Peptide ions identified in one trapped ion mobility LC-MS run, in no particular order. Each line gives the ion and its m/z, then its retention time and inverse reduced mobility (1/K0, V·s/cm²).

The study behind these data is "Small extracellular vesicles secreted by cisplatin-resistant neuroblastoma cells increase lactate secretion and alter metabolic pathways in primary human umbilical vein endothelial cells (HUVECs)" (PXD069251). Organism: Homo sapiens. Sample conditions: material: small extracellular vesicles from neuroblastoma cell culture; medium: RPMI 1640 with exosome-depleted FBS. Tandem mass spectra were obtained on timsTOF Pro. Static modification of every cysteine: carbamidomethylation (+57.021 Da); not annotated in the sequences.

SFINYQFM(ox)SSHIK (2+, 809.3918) RT 28.4 min; 1/K0 = 1.101
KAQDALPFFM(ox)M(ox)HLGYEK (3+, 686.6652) RT 33.1 min; 1/K0 = 0.931
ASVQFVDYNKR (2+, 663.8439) RT 18.2 min; 1/K0 = 0.971
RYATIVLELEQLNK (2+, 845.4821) RT 40.8 min; 1/K0 = 1.129
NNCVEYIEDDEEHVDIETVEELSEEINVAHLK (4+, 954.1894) RT 53.9 min; 1/K0 = 1.123
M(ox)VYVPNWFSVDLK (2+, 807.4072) RT 50.2 min; 1/K0 = 1.048
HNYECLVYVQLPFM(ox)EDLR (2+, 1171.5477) RT 47.3 min; 1/K0 = 1.254
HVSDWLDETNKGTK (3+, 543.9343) RT 17.5 min; 1/K0 = 0.853
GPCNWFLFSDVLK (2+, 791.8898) RT 55.3 min; 1/K0 = 1.050
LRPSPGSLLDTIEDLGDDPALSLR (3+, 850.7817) RT 55.4 min; 1/K0 = 0.973
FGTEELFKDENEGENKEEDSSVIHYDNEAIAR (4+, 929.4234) RT 32.3 min; 1/K0 = 1.114
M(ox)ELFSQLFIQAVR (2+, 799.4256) RT 51.7 min; 1/K0 = 1.044
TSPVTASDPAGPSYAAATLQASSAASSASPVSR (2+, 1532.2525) RT 35.4 min; 1/K0 = 1.377
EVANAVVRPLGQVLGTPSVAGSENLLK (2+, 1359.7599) RT 44.3 min; 1/K0 = 1.391
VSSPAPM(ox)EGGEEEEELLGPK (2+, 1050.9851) RT 29.3 min; 1/K0 = 1.185
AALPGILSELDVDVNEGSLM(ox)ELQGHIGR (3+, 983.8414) RT 55.0 min; 1/K0 = 1.057
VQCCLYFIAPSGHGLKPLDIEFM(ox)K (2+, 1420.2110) RT 43.9 min; 1/K0 = 1.375
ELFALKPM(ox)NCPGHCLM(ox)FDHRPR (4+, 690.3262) RT 25.3 min; 1/K0 = 0.936
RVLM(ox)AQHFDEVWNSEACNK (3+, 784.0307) RT 25.1 min; 1/K0 = 0.933
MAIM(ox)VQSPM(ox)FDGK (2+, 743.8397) RT 30.5 min; 1/K0 = 0.997
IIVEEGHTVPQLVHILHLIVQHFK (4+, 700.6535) RT 54.1 min; 1/K0 = 0.927
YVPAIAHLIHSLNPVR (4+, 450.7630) RT 41.6 min; 1/K0 = 0.841
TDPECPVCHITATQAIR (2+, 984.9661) RT 24.1 min; 1/K0 = 1.129
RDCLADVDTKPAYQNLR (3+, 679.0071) RT 21.8 min; 1/K0 = 0.955
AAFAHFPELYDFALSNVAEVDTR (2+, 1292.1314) RT 53.1 min; 1/K0 = 1.318
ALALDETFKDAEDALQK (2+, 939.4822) RT 42.4 min; 1/K0 = 1.237
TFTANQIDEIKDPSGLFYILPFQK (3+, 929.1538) RT 54.4 min; 1/K0 = 1.190
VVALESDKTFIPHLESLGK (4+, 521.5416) RT 37.3 min; 1/K0 = 0.877
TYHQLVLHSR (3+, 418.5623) RT 11.0 min; 1/K0 = 0.743
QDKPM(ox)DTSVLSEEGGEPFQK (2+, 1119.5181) RT 25.0 min; 1/K0 = 1.171
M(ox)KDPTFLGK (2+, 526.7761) RT 14.7 min; 1/K0 = 0.865
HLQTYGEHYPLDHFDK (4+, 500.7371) RT 21.0 min; 1/K0 = 0.784
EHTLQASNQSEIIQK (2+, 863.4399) RT 15.3 min; 1/K0 = 1.085
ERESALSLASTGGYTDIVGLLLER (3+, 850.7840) RT 56.6 min; 1/K0 = 0.978
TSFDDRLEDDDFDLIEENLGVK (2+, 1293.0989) RT 49.9 min; 1/K0 = 1.286
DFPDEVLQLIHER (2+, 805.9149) RT 50.3 min; 1/K0 = 1.105
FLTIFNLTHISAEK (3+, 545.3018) RT 45.9 min; 1/K0 = 0.849
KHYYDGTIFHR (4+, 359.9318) RT 14.3 min; 1/K0 = 0.711
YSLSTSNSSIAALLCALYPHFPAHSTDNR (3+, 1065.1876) RT 54.9 min; 1/K0 = 1.144
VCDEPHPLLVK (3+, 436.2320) RT 19.2 min; 1/K0 = 0.782
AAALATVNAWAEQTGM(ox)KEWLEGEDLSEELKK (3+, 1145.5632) RT 48.0 min; 1/K0 = 1.300
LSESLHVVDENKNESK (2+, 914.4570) RT 14.3 min; 1/K0 = 1.149
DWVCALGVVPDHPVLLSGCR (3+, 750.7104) RT 47.4 min; 1/K0 = 0.905
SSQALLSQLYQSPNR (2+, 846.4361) RT 33.9 min; 1/K0 = 1.081
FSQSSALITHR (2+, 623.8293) RT 15.8 min; 1/K0 = 0.978
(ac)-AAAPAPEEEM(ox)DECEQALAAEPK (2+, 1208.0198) RT 27.2 min; 1/K0 = 1.236
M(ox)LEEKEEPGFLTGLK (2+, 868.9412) RT 30.8 min; 1/K0 = 1.114
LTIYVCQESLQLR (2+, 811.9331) RT 39.8 min; 1/K0 = 1.067
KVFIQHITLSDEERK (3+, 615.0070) RT 18.6 min; 1/K0 = 0.883
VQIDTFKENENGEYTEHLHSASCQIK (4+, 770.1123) RT 23.9 min; 1/K0 = 0.941
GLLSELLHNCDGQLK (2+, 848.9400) RT 40.8 min; 1/K0 = 1.132
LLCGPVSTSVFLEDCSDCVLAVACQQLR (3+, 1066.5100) RT 56.5 min; 1/K0 = 1.284
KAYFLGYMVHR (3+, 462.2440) RT 25.7 min; 1/K0 = 0.778
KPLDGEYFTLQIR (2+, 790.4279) RT 36.0 min; 1/K0 = 1.049
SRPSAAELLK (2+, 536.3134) RT 16.2 min; 1/K0 = 0.908
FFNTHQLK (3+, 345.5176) RT 15.9 min; 1/K0 = 0.703
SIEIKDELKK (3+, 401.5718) RT 14.6 min; 1/K0 = 0.701
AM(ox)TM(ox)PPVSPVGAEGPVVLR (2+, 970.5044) RT 33.8 min; 1/K0 = 1.144
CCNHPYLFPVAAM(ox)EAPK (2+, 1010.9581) RT 29.9 min; 1/K0 = 1.173
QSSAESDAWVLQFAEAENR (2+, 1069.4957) RT 45.3 min; 1/K0 = 1.174
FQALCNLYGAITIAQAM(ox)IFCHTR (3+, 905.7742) RT 57.8 min; 1/K0 = 1.137
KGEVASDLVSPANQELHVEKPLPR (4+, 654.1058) RT 26.5 min; 1/K0 = 0.948